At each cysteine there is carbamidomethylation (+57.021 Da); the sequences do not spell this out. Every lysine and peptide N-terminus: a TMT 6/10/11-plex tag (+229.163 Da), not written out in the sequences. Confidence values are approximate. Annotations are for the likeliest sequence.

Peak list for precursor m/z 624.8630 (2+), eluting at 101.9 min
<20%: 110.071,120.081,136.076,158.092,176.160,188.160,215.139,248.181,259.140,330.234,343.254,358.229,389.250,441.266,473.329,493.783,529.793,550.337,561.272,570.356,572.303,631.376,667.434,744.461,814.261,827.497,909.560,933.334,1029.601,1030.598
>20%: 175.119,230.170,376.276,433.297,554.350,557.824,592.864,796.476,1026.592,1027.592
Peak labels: 175.119: y1, 389.250: y3, 631.376: y5, 744.461: y6, 358.229: b1, 158.092: y1-NH3, 259.140: y2-NH3, 827.497: y7-CH4SO, 441.266: b2-CH4SO, 554.350: b3-CH4SO, 667.434: b4-CH4SO, 796.476: b5-CH4SO, 909.560: b6-CH4SO, 330.234: a1, 592.864: p-CH4SO++, 230.170: tag ion
Putative peptide: QM(+15.99)LLELTR
Reliability: 99%
Other contenders: n/a
Calculated monoisotopic mass: 1247.7110 Da; Mass error: +0.3 ppm; Bonds covered: 5 of 7; Measured neutral mass: 1247.711 Da; Order taken from the database: L4-E5, L6-T7

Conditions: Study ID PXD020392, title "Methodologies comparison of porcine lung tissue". Source organism: Sus scrofa domesticus. The sample: material: lung tissue; tmt mix: control and hydrogen sulfide inhalation lung samples; fraction: fraction 4. Protein cleavage by trypsin. The spectra come from Orbitrap Fusion Lumos, and fragmentation was by HCD.